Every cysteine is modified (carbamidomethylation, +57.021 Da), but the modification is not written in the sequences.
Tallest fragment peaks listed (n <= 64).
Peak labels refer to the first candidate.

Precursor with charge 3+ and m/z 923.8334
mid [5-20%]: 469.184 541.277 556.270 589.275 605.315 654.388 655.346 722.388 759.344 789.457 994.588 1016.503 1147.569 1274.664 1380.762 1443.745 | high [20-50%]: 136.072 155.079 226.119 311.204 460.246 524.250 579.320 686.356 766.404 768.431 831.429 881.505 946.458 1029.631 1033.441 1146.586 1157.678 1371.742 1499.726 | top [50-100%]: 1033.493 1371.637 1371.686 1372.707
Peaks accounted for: 460.246 y4, 831.429 y7 +LEE, 946.458 y8 +D, 1033.493 y9 +S, 1146.586 y10 +I, 1371.686 y13 +PGA, 686.356 y13(2+), 1499.726 y15 +GA, 655.346 b6, 768.431 b7 +L, 881.505 b8 +L, 994.588 b9 +L, 1157.678 b10 +Y, 1380.762 b13-18, 226.119 int(GAP)
Call: LQVGQELLLYLGAPGAISDLEEDLGR
Confidence: very likely
Chemical formula: C123H201N31O41; Calculated mass: 2768.4596 Da; Precursor error: +6.8 ppm; Intensity explained: 49%; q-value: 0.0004; From protein: Isoform 3 of CLIP-associating protein 2 (CLASP2, O75122-3); Organism: Homo sapiens; Stretches of unproven order: L1-E6, G12-A13, P14-A16, L20-E22, D23-R26

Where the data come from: The biological material was derived from Homo sapiens. Shotgun proteome profiling of a human induced pluripotent stem cell line using a long monolithic silica C18 column without prefractionation. Replicate injections were measured to build a protein database; no experimental comparison is designed. Recorded for this sample: material: induced pluripotent stem cells; strain: 32R1-P32. The peptides result from digestion with trypsin. Instrument | TripleTOF 5600.